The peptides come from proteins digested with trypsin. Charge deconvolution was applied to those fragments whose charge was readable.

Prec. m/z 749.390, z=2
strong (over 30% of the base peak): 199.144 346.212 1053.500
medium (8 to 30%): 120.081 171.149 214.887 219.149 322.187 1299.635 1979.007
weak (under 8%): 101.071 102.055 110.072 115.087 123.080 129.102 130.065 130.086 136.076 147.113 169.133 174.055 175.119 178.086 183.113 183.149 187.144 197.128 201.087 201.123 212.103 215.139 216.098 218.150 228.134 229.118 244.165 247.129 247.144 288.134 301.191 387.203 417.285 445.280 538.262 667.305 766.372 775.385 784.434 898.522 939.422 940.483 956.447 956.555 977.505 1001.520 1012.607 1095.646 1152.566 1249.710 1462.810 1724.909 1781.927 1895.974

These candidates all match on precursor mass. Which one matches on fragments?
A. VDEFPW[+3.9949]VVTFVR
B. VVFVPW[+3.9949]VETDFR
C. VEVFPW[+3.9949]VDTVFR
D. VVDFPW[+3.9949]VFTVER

The answer is B. Number of matched b and y ions: 1 for A, 12 for B, 3 for C and 4 for D.

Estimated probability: 0.90
Peak assignments: {"175.119": "y(1)", "322.187": "y(2)", "538.262": "y(4)", "667.305": "y(5)", "766.372": "y(6)", "956.447": "y(7)", "1053.500": "y(8)", "1152.566": "y(9)", "1299.635": "y(10)", "199.144": "b(2)", "346.212": "b(3)", "445.280": "b(4)", "939.422": "y(7)-NH3", "171.149": "a(2)", "417.285": "a(4)", "169.133": "int. VP-CO", "197.128": "int. VP", "201.123": "int. VE-CO", "219.149": "int. VF-CO", "229.118": "int. VE", "247.144": "int. VF", "288.134": "int. PW[+3.9949]", "387.203": "int. VPW[+3.9949]", "102.055": "imm. E", "120.081": "imm. F"}